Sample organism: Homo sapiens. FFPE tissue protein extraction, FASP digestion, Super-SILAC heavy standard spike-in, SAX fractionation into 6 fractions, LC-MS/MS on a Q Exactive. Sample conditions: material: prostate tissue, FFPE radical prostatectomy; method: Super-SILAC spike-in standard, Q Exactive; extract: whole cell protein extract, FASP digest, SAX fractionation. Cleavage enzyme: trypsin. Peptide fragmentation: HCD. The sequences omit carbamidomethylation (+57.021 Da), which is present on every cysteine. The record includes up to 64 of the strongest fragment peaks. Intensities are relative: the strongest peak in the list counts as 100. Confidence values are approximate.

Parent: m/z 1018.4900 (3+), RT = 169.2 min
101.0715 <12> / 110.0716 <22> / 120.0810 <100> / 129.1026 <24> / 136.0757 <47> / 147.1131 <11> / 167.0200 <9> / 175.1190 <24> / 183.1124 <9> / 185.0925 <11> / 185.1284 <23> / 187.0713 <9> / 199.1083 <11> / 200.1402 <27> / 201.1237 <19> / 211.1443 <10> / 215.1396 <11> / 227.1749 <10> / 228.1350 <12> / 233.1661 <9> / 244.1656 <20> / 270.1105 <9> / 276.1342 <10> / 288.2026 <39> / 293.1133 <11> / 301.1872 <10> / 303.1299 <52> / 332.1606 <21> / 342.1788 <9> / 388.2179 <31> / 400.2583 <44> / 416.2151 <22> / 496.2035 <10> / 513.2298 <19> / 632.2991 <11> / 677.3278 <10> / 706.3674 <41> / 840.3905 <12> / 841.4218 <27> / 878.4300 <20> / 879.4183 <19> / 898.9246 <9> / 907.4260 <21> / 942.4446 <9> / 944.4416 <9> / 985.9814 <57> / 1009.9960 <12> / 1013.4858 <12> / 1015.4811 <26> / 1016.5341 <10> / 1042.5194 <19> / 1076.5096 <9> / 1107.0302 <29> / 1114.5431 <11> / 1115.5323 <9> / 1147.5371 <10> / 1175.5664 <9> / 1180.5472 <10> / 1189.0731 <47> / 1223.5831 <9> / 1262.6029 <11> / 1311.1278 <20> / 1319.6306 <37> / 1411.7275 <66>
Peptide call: STNINFYEISSDGNVPSIVHSFEDVGPK as its M+1 isotope
Conf.: 0.90
Elemental formula: C135H202N34O47
Species: Homo sapiens
Measured neutral mass: 3052.448 Da (M+1 peak)
Residues the ladder does not order: S1-N3, N5-F6, S10-D12, G13-V15, P16-I18, S21-D24
Identified fragments: 110.0716: immonium H | 120.0810: immonium F | 129.1026: y1-H2O+ | 136.0757: immonium Y | 147.1131: y1+ | 183.1124: int(IS-H2O) | 185.0925: int(PS) | 200.1402: int(NI-CO) | 201.1237: int(IS) | 228.1350: int(NI) | 244.1656: y2+ | 293.1133: int(YE) | 301.1872: y3+ | 303.1299: b3+ | 342.1788: int(NIN) | 388.2179: a4+ | 400.2583: y4+ | 416.2151: b4+ | 513.2298: b5-NH3+ | 677.3278: b6+ | 706.3674: y13++ | 840.3905: b7+ | 841.4218: y16++ | 878.4300: y8+ | 985.9814: y19++ | 1015.4811: y9+ | 1042.5194: y20++ | 1107.0302: y21++ | 1114.5431: y10+ | 1411.7275: y13+